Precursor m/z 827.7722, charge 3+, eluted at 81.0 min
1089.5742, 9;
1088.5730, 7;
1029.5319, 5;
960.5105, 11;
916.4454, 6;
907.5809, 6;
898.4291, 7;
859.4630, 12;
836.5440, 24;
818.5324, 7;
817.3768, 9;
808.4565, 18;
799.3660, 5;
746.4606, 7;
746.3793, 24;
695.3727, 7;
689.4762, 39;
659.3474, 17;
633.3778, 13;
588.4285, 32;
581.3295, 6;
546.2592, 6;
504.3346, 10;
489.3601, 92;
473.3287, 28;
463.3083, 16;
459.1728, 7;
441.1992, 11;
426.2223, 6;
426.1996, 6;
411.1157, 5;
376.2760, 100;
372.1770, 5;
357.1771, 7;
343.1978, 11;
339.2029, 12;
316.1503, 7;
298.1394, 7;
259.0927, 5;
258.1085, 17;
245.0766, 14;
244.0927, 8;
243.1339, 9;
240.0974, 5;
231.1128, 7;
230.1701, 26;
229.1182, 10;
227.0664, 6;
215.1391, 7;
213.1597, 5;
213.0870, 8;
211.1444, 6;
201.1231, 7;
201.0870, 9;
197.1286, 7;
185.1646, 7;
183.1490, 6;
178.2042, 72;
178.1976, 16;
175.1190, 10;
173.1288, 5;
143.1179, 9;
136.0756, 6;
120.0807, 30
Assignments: 120.0807 imm F | 173.1288 internal IS-CO | 185.1646 internal VI-CO | 201.0870 b2 | 201.1231 internal IS | 213.1597 internal VI | 227.0664 internal ED-H2O | 229.1182 internal VE | 230.1701 cleaved tag | 240.0974 b3-H2O | 245.0766 internal ED | 258.1085 b3 | 298.1394 internal SVE-H2O | 316.1503 internal SVE | 376.2760 y1 | 459.1728 internal VEDD | 489.3601 y2 | 588.4285 y3 | 689.4762 y4 | 799.3660 b8-H2O | 817.3768 b8 | 818.5324 y5-H2O | 836.5440 y5 | 898.4291 b9-H2O | 907.5809 y6 | 916.4454 b9 | 1029.5319 b10
Candidate sequences:
* AEGISVEMVIVEDDSAFTVLK(+229.16), 0.99
Modifications: a TMT 6/10/11-plex tag on K21 | Precursor mass error: +1.0 ppm | Explained intensity: 53% | Cleavages seen: 11 of 20 | Source protein: Triokinase/FMN cyclase (Tkfc, Q8VC30)

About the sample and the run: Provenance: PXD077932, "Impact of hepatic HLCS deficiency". The sample under study is from Mus musculus. The enzyme used for digestion was trypsin. Tandem mass spectra were obtained on Orbitrap Fusion Lumos by means of HCD fragmentation.